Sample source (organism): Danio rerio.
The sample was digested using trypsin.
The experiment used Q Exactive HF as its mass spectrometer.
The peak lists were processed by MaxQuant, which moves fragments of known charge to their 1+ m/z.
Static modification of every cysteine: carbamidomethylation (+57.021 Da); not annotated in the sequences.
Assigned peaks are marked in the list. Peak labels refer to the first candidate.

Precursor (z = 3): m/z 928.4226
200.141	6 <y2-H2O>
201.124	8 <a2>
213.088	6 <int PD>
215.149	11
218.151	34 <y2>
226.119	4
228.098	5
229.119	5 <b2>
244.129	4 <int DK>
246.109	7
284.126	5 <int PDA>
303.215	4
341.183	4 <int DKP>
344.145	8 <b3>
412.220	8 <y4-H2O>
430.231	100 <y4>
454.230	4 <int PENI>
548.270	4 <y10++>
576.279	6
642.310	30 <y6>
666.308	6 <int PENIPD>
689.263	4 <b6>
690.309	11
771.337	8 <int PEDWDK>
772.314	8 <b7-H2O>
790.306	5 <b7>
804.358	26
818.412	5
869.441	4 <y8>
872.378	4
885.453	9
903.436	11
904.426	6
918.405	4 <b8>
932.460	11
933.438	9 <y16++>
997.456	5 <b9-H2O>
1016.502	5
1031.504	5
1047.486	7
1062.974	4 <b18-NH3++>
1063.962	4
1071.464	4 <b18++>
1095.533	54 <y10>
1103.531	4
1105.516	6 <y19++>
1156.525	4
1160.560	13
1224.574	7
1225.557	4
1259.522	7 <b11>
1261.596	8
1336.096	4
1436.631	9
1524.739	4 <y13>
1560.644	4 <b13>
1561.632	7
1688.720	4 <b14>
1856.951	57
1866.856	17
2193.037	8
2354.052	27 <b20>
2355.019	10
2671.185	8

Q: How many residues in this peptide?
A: Length: 24 residues.

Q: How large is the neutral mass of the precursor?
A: The m/z less the proton mass (1.00728), all multiplied by 3, is 2782.246 Da.

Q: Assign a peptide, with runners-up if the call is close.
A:
* IDDETDTKPEDWDKPENIPDPDAK (prob. 99%)

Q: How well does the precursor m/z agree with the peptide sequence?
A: With a calculated m/z of 928.4225, the error comes to +0.1 ppm.

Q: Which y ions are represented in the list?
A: y2, y4, y6, y8, y10, y13, y16 and y19.

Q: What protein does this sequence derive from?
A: Calreticulin (calr3b, A0A0R4IL29), residues 226 to 249.

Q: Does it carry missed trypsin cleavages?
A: No missed cleavages.